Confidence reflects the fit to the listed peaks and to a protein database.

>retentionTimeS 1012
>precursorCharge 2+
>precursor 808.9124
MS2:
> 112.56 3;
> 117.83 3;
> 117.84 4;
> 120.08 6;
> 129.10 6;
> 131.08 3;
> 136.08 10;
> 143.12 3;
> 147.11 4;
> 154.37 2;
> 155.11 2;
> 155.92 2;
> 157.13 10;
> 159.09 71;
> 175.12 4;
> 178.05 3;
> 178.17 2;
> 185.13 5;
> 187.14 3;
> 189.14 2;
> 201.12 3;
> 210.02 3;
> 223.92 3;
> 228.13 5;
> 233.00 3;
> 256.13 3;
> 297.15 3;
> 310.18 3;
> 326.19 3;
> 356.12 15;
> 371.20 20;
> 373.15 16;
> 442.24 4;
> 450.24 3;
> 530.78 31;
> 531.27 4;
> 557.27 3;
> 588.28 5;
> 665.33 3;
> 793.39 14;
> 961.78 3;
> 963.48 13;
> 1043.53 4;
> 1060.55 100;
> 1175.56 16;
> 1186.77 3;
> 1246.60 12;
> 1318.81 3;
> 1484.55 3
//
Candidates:
1. ALWADPGIQNTFQR | near certain
Modifications: none
Mass error: -0.3 ppm
Intensity explained: 71%
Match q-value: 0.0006
Protein match: Guanine nucleotide-binding protein alpha-1 subunit (gpaA, P16894)
Protein positions: 131-144
Order taken from the database: A1-L2, G7-I8, N10-T11, F12-Q13
Ions assigned: y1+ at 175.12, y3+ at 450.24, y5+ at 665.33, y6+ at 793.39, y8+ at 963.48, y9+ at 1060.55, y9++ at 530.78, y10++ at 588.28, y11+ at 1246.60, b2+ at 185.13, b3+ at 371.20, b4+ at 442.24, b5+ at 557.27, y9-NH3+ at 1043.53, a2+ at 157.13, int. WAD at 373.15, F immonium at 120.08, W immonium at 159.09

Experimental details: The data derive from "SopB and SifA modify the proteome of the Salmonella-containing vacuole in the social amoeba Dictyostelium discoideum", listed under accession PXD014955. Species in the dataset: Dictyostelium discoideum and Salmonella enterica subsp. enterica serovar Typhimurium str. 14028S. The digest was prepared with trypsin. Instrument: Q Exactive, HCD.